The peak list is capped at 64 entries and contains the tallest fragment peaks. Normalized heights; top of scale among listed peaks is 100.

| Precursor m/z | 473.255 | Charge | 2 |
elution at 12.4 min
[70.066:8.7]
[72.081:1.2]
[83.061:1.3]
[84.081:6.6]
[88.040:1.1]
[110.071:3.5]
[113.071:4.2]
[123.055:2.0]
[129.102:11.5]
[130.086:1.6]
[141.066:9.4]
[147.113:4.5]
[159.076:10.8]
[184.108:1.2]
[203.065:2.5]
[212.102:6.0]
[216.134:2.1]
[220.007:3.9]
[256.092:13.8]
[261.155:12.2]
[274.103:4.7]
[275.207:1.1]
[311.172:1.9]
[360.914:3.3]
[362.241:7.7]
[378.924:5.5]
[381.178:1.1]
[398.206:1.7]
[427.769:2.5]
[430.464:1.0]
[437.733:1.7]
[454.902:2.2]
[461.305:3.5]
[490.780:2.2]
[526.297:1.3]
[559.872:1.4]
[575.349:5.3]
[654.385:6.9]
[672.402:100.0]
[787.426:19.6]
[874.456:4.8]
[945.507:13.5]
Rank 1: ASDPNVSKK
Estimated confidence: very high
Chemical formula: C39H68N12O15 | Monoisotopic mass: 944.4927 Da | Cleavages seen: 8 of 8 | Protein: FERM domain-containing protein 4A (FRMD4A, Q9P2Q2) | Residues: 483-491 | Species: Homo sapiens
Fragment assignments: 70.066: imm(P) | 72.081: imm(V) | 84.081: imm(K-NH3) | 88.040: imm(D) | 129.102: y_1-H2O | 130.086: y_1-NH3 | 141.066: b_2-H2O | 147.113: y_1 | 159.076: b_2 | 184.108: internal-PN-CO | 203.065: internal-SD | 212.102: internal-PN | 216.134: internal-SK | 256.092: b_3-H2O | 274.103: b_3 | 275.207: y_2 | 311.172: internal-PNV | 362.241: y_3 | 437.733: y_8++ | 461.305: y_4 | 526.297: internal-PNVSK | 575.349: y_5 | 654.385: y_6-H2O | 672.402: y_6 | 787.426: y_7 | 874.456: y_8

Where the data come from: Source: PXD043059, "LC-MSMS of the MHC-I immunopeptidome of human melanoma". The specimen is from Homo sapiens. Data were acquired on peptides that had not been treated with a protease. Recorded on orbitrap.